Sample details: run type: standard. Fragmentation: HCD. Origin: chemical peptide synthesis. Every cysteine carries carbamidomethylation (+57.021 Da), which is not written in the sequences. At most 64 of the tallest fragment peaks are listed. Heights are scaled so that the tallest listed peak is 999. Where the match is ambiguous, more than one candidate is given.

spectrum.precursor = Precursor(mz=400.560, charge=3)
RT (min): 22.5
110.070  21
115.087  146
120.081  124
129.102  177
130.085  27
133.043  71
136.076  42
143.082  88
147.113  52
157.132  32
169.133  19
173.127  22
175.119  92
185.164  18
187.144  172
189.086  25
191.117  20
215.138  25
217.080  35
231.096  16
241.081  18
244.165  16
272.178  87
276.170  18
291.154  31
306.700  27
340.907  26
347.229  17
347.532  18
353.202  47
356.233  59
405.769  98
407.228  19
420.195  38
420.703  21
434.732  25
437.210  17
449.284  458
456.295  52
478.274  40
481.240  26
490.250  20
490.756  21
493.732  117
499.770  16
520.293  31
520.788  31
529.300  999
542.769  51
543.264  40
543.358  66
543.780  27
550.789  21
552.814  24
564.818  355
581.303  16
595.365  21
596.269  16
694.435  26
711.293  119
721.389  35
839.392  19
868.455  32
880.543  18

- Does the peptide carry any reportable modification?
  No, none to report.

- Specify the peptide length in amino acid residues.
  It has 11 residues.

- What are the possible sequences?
  AACSVVRPLAR
Estimated confidence: 99%

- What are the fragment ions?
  {"a2": 115.09, "C(cam) immonium": 133.04, "b2": 143.08, "y1": 175.12, "y5 2+": 306.70, "y9 3+": 353.20, "y6 2+": 356.23, "y7 2+": 405.77, "y8 2+": 449.28, "y4": 456.30, "y9-H2O 2+": 520.29, "y9-NH3 2+": 520.79, "y9 2+": 529.30, "y10 2+": 564.82, "y5-NH3": 595.37, "y6-NH3": 694.44, "y8-NH3": 880.54}